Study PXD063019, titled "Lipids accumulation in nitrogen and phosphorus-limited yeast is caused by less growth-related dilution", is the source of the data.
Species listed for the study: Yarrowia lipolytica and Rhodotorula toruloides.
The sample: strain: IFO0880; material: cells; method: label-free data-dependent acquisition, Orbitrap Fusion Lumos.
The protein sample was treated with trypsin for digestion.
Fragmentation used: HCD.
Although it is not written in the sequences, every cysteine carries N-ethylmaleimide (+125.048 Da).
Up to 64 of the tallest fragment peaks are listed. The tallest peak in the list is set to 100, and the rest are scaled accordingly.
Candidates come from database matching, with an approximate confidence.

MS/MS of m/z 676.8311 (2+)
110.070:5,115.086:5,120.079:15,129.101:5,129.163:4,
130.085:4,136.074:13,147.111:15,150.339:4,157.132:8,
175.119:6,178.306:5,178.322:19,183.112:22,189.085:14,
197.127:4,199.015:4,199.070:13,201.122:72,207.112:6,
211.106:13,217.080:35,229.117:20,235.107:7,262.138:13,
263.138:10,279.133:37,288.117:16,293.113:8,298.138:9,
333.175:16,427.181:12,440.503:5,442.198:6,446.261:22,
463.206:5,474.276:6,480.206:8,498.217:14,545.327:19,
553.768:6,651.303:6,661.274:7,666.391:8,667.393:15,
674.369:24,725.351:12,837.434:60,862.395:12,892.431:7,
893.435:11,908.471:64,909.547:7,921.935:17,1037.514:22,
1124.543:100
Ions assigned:
* 147.111 = y1+
* 262.138 = y2+
* 333.175 = y3+
* 446.261 = y4+
* 545.327 = y5+
* 674.369 = y6+
* 837.434 = y7+
* 908.471 = y8+
* 1037.514 = y9+
* 1124.543 = y10+
* 229.117 = b2+
* 129.101 = y1-H2O+
* 130.085 = y1-NH3+
* 553.768 = y10-H2O++
* 211.106 = b2-H2O+
* 298.138 = b3-H2O+
* 427.181 = b4-H2O+
* 498.217 = b5-H2O+
* 661.274 = b6-H2O+
* 201.122 = a2+
* 189.085 = SE-CO internal
* 199.070 = SE-H2O internal
* 207.112 = AY-CO internal
* 217.080 = SE internal
* 235.107 = AY internal
* 288.117 = SEA internal
* 293.113 = YE internal
* 136.074 = imm Y
Proposed peptides:
- EVSEAYEVLADK - almost certain, 99%
PTMs: none
Molecular formula: C59H93N13O23
Cleavages seen: 10 of 11
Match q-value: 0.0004
Precursor neutral mass: 1351.648 Da